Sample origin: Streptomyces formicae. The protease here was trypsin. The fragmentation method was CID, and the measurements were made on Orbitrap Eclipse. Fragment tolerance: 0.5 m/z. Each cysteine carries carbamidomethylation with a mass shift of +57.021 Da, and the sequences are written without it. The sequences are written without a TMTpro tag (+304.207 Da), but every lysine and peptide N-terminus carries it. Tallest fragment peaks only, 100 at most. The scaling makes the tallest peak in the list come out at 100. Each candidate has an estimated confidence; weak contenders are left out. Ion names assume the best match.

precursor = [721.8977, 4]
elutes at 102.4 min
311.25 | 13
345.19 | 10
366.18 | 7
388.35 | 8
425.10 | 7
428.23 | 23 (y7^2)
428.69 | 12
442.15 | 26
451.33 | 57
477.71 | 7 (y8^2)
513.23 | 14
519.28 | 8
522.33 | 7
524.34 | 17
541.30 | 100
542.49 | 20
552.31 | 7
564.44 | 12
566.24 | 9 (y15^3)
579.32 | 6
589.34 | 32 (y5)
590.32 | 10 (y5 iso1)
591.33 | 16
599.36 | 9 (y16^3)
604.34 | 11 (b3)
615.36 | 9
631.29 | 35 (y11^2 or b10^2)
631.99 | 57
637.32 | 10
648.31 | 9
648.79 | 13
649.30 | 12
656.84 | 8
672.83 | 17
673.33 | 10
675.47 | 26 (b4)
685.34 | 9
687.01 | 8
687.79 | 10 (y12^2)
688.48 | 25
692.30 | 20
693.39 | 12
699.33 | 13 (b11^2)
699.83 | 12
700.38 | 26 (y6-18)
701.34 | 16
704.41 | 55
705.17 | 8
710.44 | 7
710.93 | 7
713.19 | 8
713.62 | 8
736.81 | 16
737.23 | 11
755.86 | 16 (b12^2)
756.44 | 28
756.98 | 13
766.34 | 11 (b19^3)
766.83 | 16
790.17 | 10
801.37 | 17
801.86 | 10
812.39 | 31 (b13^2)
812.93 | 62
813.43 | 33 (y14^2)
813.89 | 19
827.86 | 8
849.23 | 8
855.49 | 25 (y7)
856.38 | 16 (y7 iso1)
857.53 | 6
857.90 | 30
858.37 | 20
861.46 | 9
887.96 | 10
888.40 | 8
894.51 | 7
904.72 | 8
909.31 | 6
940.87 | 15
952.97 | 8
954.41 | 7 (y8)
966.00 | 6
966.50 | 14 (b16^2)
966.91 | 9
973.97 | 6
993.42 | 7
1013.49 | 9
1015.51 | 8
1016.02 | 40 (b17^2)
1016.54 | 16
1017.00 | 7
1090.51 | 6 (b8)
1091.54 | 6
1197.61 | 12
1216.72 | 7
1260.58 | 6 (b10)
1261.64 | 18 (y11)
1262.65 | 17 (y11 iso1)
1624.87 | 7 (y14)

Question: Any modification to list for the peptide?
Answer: No modification to report.

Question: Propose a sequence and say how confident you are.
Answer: EVAAWGGDVAHLLPPLVHEALTER, 99%

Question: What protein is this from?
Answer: Phosphopantetheine adenylyltransferase (coaD, A0A291QGW8), residues 142 to 165.

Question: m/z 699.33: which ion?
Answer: The signal at m/z 699.33 corresponds to b11^2, namely the first 11 residues (EVAAWGGDVAH), charge 2+.